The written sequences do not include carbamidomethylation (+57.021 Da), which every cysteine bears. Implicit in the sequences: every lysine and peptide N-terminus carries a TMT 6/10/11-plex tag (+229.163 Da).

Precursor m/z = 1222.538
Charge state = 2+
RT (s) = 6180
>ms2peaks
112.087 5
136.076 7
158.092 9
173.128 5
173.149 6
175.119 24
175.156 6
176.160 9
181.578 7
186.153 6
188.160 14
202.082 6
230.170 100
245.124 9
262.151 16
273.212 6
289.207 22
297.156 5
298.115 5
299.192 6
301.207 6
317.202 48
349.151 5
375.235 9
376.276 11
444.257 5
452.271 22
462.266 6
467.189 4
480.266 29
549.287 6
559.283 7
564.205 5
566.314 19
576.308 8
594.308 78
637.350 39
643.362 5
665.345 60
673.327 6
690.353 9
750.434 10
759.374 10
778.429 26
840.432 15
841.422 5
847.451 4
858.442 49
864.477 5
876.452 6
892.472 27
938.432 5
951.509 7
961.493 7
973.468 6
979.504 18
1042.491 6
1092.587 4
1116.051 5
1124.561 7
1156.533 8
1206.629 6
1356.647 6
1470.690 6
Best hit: SYNALNSLNS(+79.97)DVS(+79.97)NNSISR
Estimated probability: 99%
Theoretical neutral mass: 2443.0621 Da | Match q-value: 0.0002 | From protein: Uncharacterized protein (PF3D7_0813000, A0A5K1K7Z9) | Protein's organism: Plasmodium falciparum | Neutral mass: 2443.061 Da | Order taken from the database: S10-S13
Ions assigned:
- imm. R-NH3, 112.09
- imm. Y, 136.08
- y1-NH3, 158.09
- y1, 175.12
- NS internal, 202.08
- tag ion, 230.17
- y2-NH3, 245.12
- y2, 262.15
- a1, 289.21
- b1, 317.20
- YNA internal, 349.15
- y3, 375.24
- y4-H2O, 444.26
- a2, 452.27
- y4, 462.27
- b2, 480.27
- y5-NH3, 559.28
- a3, 566.31
- y5, 576.31
- b3, 594.31
- a4, 637.35
- b4, 665.35
- y6-NH3, 673.33
- y6, 690.35
- a5, 750.43
- y7-H3PO4, 759.37
- b5, 778.43
- y8-H3PO4, 858.44
- a6, 864.48
- b6, 892.47
- a7, 951.51
- b7-H2O, 961.49
- y9-H3PO4, 973.47
- b7, 979.50
- b8, 1092.59
- b9, 1206.63

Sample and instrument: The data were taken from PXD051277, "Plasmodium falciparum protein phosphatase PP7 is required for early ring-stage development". The analysed material came from Plasmodium falciparum 3D7. enzyme=trypsin. How were the spectra acquired? On Orbitrap Eclipse, using HCD.